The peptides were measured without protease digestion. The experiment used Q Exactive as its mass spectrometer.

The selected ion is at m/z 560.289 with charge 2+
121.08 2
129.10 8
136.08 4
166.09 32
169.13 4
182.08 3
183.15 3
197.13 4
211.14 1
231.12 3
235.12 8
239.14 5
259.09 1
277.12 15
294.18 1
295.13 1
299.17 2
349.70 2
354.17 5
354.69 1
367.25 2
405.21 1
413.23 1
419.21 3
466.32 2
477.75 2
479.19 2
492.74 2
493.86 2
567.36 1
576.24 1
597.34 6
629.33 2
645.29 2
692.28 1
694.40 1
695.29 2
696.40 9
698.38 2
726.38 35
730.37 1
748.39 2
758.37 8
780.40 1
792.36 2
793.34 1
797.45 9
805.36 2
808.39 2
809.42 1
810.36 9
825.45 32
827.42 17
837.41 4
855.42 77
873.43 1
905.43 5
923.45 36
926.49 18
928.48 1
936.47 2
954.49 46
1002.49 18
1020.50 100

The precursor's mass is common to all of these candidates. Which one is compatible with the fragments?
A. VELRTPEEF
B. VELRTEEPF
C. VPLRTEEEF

VPLRTEEEF, labeled C.

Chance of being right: 99%
Peaks accounted for: {"y1": 166.09, "a2": 169.13, "internal-PL-28": 183.15, "b2": 197.13, "internal-PL": 211.14, "internal-EE": 259.09, "y2-18": 277.12, "y2": 295.13, "internal-PLR": 367.25, "b7^2": 413.23, "b4": 466.32, "b8^2": 477.75, "b5": 567.36, "internal-PLRTE": 597.34, "b6": 696.40, "internal-PLRTEE": 726.38, "y6-18": 792.36, "y6-17": 793.34, "a7": 797.45, "y6": 810.36, "b7": 825.45, "y7-18": 905.43, "y7": 923.45, "a8": 926.49, "b8": 954.49, "y8-18": 1002.49, "y8": 1020.50}